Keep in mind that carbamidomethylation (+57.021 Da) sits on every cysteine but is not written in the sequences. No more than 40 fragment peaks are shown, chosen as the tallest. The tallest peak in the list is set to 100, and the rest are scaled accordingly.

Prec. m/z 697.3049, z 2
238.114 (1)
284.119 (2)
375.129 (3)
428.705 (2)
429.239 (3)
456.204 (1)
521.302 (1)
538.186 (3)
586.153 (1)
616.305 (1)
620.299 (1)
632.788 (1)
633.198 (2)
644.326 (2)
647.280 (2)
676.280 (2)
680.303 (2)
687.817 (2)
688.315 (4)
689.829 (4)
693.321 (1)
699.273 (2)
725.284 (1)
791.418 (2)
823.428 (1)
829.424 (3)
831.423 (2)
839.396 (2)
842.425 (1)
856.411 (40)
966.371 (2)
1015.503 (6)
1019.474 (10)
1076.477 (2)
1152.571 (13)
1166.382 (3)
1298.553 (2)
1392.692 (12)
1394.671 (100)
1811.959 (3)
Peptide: DCVYPDSQPGQK
Reliability: 0.90
PTMs: only the fixed ones
Formula: C58H88N16O22S
Intensity explained: 26%
Bond coverage: 4 of 11
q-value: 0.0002
Source protein: Zn(2)-C6 fungal-type domain-containing protein (PDIGIT_LOCUS10667, A0A9W4UKW2)
Protein positions: 141-152
Organism: Periconia digitata
Neutral mass: 1392.595 Da
Order not fixed by the main ion series: D1-V3, P5-D6, S7-Q8, P9-K12
Matched peaks:
- 429.239: y4
- 644.326: y6
- 856.411: y8
- 428.705: y8^2
- 1019.474: y9
- 375.129: b3
- 538.186: b4
- 839.396: y8-NH3

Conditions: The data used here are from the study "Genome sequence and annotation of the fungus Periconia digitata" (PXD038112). Species: Periconia digitata. Sample conditions: strain: Y3 (CNCM I-4278); material: mycelium. Digestion: trypsin. Recorded on timsTOF Pro.